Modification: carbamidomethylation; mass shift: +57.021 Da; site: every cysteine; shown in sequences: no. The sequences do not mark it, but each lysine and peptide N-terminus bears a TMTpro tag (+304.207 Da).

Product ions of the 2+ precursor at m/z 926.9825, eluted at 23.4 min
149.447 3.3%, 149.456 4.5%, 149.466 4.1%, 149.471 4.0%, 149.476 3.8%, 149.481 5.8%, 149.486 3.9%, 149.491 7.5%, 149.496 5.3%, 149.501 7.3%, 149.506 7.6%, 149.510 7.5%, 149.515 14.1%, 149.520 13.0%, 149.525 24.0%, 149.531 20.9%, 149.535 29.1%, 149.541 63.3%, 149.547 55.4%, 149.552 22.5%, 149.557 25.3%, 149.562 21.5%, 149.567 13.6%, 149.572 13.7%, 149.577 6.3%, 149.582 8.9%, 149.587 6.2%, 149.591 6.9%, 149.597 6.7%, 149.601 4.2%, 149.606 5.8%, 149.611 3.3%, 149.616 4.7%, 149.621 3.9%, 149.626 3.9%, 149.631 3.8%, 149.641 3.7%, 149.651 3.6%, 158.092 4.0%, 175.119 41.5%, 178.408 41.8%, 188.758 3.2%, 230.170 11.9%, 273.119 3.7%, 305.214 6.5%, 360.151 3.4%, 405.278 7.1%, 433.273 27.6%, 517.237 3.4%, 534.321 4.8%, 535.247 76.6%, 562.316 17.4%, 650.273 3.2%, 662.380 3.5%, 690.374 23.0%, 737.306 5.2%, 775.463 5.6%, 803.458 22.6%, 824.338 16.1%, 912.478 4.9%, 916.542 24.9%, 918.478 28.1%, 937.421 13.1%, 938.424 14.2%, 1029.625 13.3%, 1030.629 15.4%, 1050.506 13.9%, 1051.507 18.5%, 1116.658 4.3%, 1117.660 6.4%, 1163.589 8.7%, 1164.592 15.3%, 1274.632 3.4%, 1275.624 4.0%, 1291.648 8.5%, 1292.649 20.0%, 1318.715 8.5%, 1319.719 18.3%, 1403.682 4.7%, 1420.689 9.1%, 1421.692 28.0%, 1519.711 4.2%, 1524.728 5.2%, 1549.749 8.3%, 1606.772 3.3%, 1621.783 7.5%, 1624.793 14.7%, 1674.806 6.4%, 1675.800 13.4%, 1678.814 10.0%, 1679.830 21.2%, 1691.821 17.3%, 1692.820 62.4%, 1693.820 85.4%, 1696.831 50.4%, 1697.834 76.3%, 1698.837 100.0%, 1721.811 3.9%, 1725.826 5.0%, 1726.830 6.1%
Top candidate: QEQLLLSSDSASDR
Estimated probability: 99%
Runners-up: none
Elemental formula: C70[13C]7H130N20[15N]2O30
Share of listed intensity explained: 26%
Bond coverage: 10 of 13
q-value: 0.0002
Species: Homo sapiens
Observed mass: 1851.950 Da
Assigned peaks: 175.119 = y_1+ | 535.247 = y_5+ | 650.273 = y_6+ | 737.306 = y_7+ | 824.338 = y_8+ | 937.421 = y_9+ | 1050.506 = y_10+ | 1163.589 = y_11+ | 1291.648 = y_12+ | 1420.689 = y_13+ | 433.273 = b_1+ | 562.316 = b_2+ | 690.374 = b_3+ | 803.458 = b_4+ | 916.542 = b_5+ | 1029.625 = b_6+ | 1116.658 = b_7+ | 1318.715 = b_9+ | 158.092 = y_1-NH3+ | 273.119 = y_2-NH3+ | 360.151 = y_3-NH3+ | 517.237 = y_5-H2O+ | 1274.632 = y_12-NH3+ | 405.278 = a_1+ | 534.321 = a_2+ | 662.380 = a_3+ | 775.463 = a_4+ | 305.214 = intact tag | 938.424 = y_9+ M+1 | 1030.629 = b_6+ M+1

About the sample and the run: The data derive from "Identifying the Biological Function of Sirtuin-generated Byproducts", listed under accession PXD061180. The sample analysed here came from Homo sapiens. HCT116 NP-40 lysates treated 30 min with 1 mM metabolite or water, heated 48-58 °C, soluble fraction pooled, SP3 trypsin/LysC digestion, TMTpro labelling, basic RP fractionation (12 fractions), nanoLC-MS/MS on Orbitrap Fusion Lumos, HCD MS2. Experimental condition: strain: HCT116; material: cell lysate; extract: soluble fraction after 48-58 °C heat gradient; multiplexed treatments: water control, O-acetyl-ADP-ribose, ADP-ribose, nicotinamide, NAD, AMP (1 mM each). Enzyme used for proteolysis: trypsin. Acquisition: HCD on Orbitrap Fusion Lumos.